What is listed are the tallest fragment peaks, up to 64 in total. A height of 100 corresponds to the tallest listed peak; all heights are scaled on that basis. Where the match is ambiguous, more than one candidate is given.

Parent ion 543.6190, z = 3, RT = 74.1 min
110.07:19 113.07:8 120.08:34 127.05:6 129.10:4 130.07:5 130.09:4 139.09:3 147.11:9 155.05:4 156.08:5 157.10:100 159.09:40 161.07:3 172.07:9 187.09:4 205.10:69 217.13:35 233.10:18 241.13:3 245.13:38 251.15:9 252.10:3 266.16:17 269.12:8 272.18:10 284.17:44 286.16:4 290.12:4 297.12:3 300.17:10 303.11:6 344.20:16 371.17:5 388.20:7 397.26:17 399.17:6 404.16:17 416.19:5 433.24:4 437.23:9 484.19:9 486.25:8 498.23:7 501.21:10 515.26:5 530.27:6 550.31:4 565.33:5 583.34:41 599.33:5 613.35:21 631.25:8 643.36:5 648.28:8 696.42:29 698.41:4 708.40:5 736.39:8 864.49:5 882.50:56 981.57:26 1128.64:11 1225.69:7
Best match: TMGNPFVWIWLHK, probability 0.99
Modifications: none
Elemental formula: C80H113N19O16S
Monoisotopic mass: 1627.8333 Da
Backbone bonds with an ion: 11 of 12
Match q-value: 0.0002
Assignments: 110.07 = H immonium | 120.08 = F immonium | 129.10 = y1-H2O | 130.09 = y1-NH3 | 147.11 = y1 | 159.09 = W immonium | 172.07 = internal-GN | 205.10 = a2 | 217.13 = internal-PF-CO | 233.10 = b2 | 245.13 = internal-PF | 251.15 = internal-LH | 266.16 = y2-H2O | 269.12 = internal-GNP | 272.18 = internal-WI-CO | 284.17 = y2 | 286.16 = internal-VW | 290.12 = b3 | 300.17 = internal-WI | 303.11 = internal-MGN | 344.20 = internal-PFV | 397.26 = y3 | 404.16 = b4 | 416.19 = internal-GNPF | 433.24 = y6-NH3(2+) | 437.23 = internal-WLH | 484.19 = b5-NH3 | 486.25 = internal-WIW | 501.21 = b5 | 530.27 = internal-PFVW | 550.31 = internal-IWLH | 565.33 = y4-H2O | 583.34 = y4 | 599.33 = internal-WIWL | 613.35 = y9(2+) | 631.25 = b6-NH3 | 643.36 = internal-PFVWI | 648.28 = b6 | 696.42 = y5 | 882.50 = y6 | 981.57 = y7 | 1128.64 = y8 | 1225.69 = y9

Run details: Digestion enzyme: trypsin. These are HCD spectra acquired on Orbitrap Exploris 480.